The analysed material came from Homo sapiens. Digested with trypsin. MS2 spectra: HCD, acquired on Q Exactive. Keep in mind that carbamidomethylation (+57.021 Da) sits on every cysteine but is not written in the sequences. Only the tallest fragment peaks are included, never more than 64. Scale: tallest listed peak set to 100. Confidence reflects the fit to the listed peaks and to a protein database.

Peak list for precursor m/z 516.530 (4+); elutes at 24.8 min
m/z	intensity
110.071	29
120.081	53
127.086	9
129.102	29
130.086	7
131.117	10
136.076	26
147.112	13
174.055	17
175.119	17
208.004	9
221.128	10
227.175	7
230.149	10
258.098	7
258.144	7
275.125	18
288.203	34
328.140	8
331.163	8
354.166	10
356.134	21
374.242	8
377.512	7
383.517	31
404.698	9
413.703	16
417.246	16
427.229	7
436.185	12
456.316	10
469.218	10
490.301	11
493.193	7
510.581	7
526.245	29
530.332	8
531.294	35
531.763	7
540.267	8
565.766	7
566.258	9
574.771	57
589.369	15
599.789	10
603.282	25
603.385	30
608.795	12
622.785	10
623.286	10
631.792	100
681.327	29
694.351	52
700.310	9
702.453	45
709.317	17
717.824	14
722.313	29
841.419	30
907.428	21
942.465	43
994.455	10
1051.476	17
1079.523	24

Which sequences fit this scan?
TKIIFVVGGPGSGKGTQCEK
Confidence: 99%

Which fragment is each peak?
147.112 = y1; 436.185 = y3; 722.313 = y6; 907.428 = y8; 994.455 = y9; 1051.476 = y10; 526.245 = y10++; 574.771 = y11++; 383.517 = y11+++; 603.282 = y12++; 631.792 = y13++; 681.327 = y14++; 230.149 = b2; 456.316 = b4; 603.385 = b5; 702.453 = b6; 129.102 = y1-H2O; 130.086 = y1-NH3; 258.144 = y2-H2O; 565.766 = y11-H2O++; 566.258 = y11-NH3++; 622.785 = y13-H2O++; 227.175 = II internal; 374.242 = IIF internal; 427.229 = PGSGK internal; 120.081 = F immonium; 623.286 = y13-H2O++ 13C

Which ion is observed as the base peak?
The signal at m/z 631.792 corresponds to y13++, namely the last 13 residues (GGPGSGKGTQCEK), charge 2+.

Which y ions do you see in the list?
y1, y3, y6, y8, y9, y10, y11, y12, y13 and y14.